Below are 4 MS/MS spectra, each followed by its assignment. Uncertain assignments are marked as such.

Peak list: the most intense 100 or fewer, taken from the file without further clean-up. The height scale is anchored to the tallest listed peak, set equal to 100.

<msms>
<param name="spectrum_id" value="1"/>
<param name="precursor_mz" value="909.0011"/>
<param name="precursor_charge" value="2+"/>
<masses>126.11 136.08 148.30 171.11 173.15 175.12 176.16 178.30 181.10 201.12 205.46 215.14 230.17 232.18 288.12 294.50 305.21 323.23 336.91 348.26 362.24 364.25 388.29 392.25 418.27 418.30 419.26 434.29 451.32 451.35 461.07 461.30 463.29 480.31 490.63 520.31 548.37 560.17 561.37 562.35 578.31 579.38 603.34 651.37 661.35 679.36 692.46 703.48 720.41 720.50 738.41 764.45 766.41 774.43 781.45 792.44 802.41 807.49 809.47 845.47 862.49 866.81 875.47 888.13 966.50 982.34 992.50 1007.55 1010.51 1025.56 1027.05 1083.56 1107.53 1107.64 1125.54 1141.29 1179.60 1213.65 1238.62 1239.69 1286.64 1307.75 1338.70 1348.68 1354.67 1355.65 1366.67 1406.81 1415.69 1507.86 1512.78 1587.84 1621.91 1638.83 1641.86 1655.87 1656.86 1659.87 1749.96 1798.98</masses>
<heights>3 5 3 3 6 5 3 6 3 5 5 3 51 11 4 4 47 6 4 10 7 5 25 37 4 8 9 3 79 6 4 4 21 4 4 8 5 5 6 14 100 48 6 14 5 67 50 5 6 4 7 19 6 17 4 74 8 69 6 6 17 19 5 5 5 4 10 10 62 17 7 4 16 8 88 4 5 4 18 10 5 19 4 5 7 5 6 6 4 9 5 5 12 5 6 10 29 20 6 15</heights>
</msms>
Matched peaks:
y1: 451.32
y2: 579.38
y3: 692.46
y4: 807.49
y5: 1025.56
y7: 1239.69
b1: 392.25
b2: 463.29
b3: 578.31
b4: 679.36
b5: 792.44
b6: 1010.51
b7: 1125.54
b8: 1238.62
y1-17: 434.29
y2-18: 561.37
y2-17: 562.35
y5-18: 1007.55
b4-18: 661.35
b5-18: 774.43
b6-18: 992.50
b7-18: 1107.53
b9-18: 1348.68
a1: 364.25
a4: 651.37
a5: 764.45
TL internal: 215.14
ADT internal: 288.12
tag ion: 305.21
Proposed sequence: (+304.21)-SADTLW(+31.99)DIQK(+304.21)
Estimated probability: 0.90
Modifications: a TMTpro tag on the N-terminus, dioxidation on W6 and a TMTpro tag on K10
Molecular formula: C68[13C]14H131N15[15N]4O26
Precursor mass error: +0.7 ppm
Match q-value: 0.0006
Protein: L-lactate dehydrogenase B chain (Ldhb, P16125)
Precursor neutral mass: 1815.988 Da

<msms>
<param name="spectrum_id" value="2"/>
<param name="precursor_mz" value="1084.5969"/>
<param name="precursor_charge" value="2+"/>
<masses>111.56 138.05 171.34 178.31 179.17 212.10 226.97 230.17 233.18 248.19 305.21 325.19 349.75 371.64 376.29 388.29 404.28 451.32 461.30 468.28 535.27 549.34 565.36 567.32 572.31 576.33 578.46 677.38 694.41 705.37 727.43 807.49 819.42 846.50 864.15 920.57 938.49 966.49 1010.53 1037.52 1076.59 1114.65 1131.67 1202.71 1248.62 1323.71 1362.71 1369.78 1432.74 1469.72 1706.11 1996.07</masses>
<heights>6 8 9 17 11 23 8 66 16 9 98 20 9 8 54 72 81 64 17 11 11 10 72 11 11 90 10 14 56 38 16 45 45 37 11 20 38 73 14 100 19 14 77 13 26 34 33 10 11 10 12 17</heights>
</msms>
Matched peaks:
y1: 451.32
y2: 565.36
y3: 694.41
y4: 807.49
y5: 920.57
y7: 1131.67
y8: 1202.71
b1: 404.28
b2: 461.30
b3: 576.33
b4: 705.37
b6: 819.42
b7: 966.49
b8: 1037.52
b10: 1248.62
y3-17: 677.38
a1: 376.29
a7: 938.49
PN internal: 212.10
PNI internal: 325.19
tag ion: 305.21
Proposed sequence: (+304.21)-VGDEGGFAPNILENK(+304.21)
Estimated probability: 0.99
Modifications: a TMTpro tag on the N-terminus and a TMTpro tag on K15
Molecular formula: C84[13C]14H156N20[15N]4O30
Precursor mass error: +1.0 ppm
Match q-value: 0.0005
Protein: Alpha-enolase (Eno1, P17182)
Precursor neutral mass: 2167.179 Da

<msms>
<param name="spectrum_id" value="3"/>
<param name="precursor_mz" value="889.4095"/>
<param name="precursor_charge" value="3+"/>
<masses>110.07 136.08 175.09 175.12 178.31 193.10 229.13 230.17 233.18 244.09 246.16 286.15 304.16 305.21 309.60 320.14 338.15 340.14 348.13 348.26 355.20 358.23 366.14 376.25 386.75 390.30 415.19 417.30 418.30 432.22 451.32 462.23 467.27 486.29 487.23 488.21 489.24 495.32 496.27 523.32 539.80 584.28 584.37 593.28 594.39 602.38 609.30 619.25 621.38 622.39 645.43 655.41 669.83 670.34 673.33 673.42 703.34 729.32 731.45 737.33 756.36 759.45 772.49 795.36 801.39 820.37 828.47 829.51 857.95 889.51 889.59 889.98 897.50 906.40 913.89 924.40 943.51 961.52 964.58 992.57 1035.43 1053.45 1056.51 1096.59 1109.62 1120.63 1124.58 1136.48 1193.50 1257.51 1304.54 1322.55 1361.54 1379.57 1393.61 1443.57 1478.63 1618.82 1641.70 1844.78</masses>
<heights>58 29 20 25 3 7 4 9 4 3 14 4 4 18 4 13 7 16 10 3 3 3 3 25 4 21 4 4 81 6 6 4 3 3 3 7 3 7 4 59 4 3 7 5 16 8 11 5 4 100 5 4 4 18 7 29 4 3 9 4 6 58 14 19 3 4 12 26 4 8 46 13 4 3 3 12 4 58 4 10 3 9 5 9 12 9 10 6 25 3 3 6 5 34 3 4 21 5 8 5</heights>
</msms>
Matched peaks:
y1: 175.12
y2: 246.16
y4: 462.23
y5: 609.30
y7: 795.36
y8: 924.40
y9: 1053.45
y11: 1257.51
y13: 1443.57
b1: 376.25
b2: 523.32
b3: 622.39
b4: 759.45
b5: 961.52
b6: 1124.58
y2-17: 229.13
y8-18: 906.40
y9-18: 1035.43
y10-64: 1136.48
y11-64: 1193.50
y12-64: 1322.55
y13-64: 1379.57
y14-64: 1478.63
y15-64: 1641.70
b5-18: 943.51
a1: 348.26
a2: 495.32
a3: 594.39
a4: 731.45
a6: 1096.59
GEG internal: 244.09
W(+15.99)Y-28 internal: 338.15
HW(+15.99) internal: 340.14
W(+15.99)Y internal: 366.14
immonium H: 110.07
immonium Y: 136.08
tag ion: 305.21
Proposed sequence: (+304.21)-AFVHW(+15.99)YVGEGM(+15.99)EEGEFSEAR
Estimated probability: 0.75
Precursor neutral mass: 2665.207 Da

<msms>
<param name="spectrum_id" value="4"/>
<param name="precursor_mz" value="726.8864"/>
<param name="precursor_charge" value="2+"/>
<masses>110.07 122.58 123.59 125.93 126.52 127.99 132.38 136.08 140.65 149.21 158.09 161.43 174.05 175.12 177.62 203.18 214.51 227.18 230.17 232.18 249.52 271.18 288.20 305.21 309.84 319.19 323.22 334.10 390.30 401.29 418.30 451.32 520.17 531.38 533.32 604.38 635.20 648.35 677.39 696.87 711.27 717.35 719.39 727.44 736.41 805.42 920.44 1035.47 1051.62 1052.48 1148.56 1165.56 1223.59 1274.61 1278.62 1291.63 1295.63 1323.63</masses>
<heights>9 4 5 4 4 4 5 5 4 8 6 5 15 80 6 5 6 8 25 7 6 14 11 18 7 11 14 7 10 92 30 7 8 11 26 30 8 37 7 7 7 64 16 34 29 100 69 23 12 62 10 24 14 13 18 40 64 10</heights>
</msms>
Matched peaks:
y1: 175.12
y2: 288.20
y3: 401.29
y6: 805.42
y7: 920.44
y8: 1035.47
b1: 418.30
b2: 533.32
b3: 648.35
b4: 719.39
b6: 1052.48
b7: 1165.56
y1-17: 158.09
y2-17: 271.18
y5-17: 717.35
a1: 390.30
LL internal: 227.18
W(+31.99)D internal: 334.10
DDAW(+31.99) internal: 520.17
tag ion: 305.21
Proposed sequence: (+304.21)-LDDAW(+31.99)DLLR
Estimated probability: 0.90
Modifications: a TMTpro tag on the N-terminus and dioxidation on W5
Molecular formula: C58[13C]7H102N14[15N]2O21
Precursor mass error: +0.1 ppm
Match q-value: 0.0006
Protein: Laminin subunit alpha-2 (Lama2, Q60675)
Precursor neutral mass: 1451.758 Da

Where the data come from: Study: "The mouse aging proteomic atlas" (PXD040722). Organism: Mus musculus. Enzyme: trypsin. Data acquired on Orbitrap Fusion Lumos.